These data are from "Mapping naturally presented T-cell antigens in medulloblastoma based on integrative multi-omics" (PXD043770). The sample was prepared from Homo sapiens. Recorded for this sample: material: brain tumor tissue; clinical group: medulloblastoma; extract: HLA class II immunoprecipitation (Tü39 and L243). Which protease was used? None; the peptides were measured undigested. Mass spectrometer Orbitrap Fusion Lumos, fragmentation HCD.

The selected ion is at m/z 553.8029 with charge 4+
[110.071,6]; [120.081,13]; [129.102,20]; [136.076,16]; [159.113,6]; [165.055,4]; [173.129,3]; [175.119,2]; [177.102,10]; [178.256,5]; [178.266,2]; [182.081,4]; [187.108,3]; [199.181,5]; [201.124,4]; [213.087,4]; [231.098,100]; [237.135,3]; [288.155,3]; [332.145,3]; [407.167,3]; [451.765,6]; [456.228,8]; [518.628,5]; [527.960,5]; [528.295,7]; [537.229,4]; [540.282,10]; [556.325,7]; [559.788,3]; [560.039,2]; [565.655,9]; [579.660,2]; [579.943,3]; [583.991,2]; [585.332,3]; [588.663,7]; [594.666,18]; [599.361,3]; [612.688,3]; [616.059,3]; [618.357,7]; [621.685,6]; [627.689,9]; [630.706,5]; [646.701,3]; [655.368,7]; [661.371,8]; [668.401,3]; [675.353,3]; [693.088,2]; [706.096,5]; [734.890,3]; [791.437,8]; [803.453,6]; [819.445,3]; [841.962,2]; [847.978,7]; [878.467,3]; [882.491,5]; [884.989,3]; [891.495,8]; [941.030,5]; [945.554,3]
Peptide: GFSNRIKVWKDHLISVTPD
Confidence: very strong, 99%
Alternatives: none
Formula: C101H158N28O28; Calculated mass: 2211.1800 Da; Precursor error: +1.1 ppm; Backbone bonds with an ion: 9 of 18; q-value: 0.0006; Source protein: Inter-alpha-trypsin inhibitor heavy chain H5 (ITIH5, Q86UX2); Protein positions: 335-353; Species: Homo sapiens; Order not shown by the fragments: G1-I6, W9-H12, P18-D19
Identified fragments:
[110.071,6] [imm. H]; [120.081,13] [imm. F]; [129.102,20] [?]; [136.076,16] [?]; [159.113,6] [int. SV-CO]; [165.055,4] [?]; [173.129,3] [int. IS-CO]; [175.119,2] [?]; [177.102,10] [a2+]; [178.256,5] [?]; [178.266,2] [?]; [182.081,4] [?]; [187.108,3] [int. SV]; [199.181,5] [?]; [201.124,4] [int. IS]; [213.087,4] [y2-H2O+]; [231.098,100] [y2+]; [237.135,3] [?]; [288.155,3] [int. SVT]; [332.145,3] [y3+]; [407.167,3] [?]; [451.765,6] [b8++]; [456.228,8] [?]; [518.628,5] [?]; [527.960,5] [b13+++]; [528.295,7] [b13+++ iso1]; [537.229,4] [?]; [540.282,10] [?]; [556.325,7] [?]; [559.788,3] [?]; [560.039,2] [?]; [565.655,9] [b14+++]; [579.660,2] [?]; [579.943,3] [?]; [583.991,2] [?]; [585.332,3] [?]; [588.663,7] [?]; [594.666,18] [b15+++]; [599.361,3] [?]; [612.688,3] [?]; [616.059,3] [?]; [618.357,7] [?]; [621.685,6] [?]; [627.689,9] [b16+++]; [630.706,5] [?]; [646.701,3] [?]; [655.368,7] [?]; [661.371,8] [b17+++]; [668.401,3] [?]; [675.353,3] [b6+]; [693.088,2] [?]; [706.096,5] [?]; [734.890,3] [b12++]; [791.437,8] [b13++]; [803.453,6] [b7+]; [819.445,3] [?]; [841.962,2] [?]; [847.978,7] [b14++]; [878.467,3] [?]; [882.491,5] [b15-H2O++]; [884.989,3] [?]; [891.495,8] [b15++]; [941.030,5] [b16++]; [945.554,3] [?]